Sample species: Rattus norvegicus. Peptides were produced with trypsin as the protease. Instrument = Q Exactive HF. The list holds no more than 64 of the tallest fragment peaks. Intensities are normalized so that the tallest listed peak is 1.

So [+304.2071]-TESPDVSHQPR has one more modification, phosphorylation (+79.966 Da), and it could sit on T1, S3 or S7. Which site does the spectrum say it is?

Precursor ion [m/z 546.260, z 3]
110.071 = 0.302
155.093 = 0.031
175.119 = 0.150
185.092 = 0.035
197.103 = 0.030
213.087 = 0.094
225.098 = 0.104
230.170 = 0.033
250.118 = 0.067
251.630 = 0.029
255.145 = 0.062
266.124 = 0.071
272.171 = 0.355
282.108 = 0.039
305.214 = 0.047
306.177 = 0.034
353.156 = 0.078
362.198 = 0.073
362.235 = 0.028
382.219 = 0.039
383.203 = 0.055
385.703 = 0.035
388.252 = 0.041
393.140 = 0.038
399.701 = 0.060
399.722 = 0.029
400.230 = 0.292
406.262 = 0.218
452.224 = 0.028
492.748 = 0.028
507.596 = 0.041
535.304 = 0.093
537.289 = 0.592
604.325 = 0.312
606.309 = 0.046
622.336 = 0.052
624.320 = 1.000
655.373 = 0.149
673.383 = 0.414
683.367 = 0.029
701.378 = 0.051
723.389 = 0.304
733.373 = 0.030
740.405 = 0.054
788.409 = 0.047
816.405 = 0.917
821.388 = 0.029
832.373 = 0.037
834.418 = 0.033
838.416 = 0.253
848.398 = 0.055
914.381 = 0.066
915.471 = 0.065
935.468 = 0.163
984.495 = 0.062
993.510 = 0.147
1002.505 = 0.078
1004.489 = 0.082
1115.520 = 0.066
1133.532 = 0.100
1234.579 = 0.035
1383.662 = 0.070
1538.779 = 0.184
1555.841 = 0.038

Modification at S3 explains b1 at 406.262 and b2 at 535.304; modification at T1 does not. The signal assigned to y5 at 624.320, y6 at 723.389 and y7 at 838.416 is compatible with S3 and not with S7. The peptide is [+304.2071]-TES[+79.9663]PDVSHQPR, with the modification on S3.

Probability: 99%
Assigned peaks: imm. H = 110.071, y1 = 175.119, PD-28 internal = 185.092, SH-28 internal = 197.103, PD internal = 213.087, SH internal = 225.098, y2-17 = 255.145, HQ internal = 266.124, y2 = 272.171, tag ion = 305.214, SHQ internal = 353.156, y6^2 = 362.198, y3-18 = 382.219, y3-17 = 383.203, y3 = 400.230, b1 = 406.262, VSHQ internal = 452.224, b2 = 535.304, y4 = 537.289, b3-98 = 604.325, y5-18 = 606.309, y5 = 624.320, b4-98 = 701.378, y6 = 723.389, b5-98 = 816.405, y7-17 = 821.388, y7 = 838.416, b5 = 914.381, b6-98 = 915.471, y8 = 935.468, b7-98 = 1002.505, y9-98 = 1004.489, y10-98 = 1133.532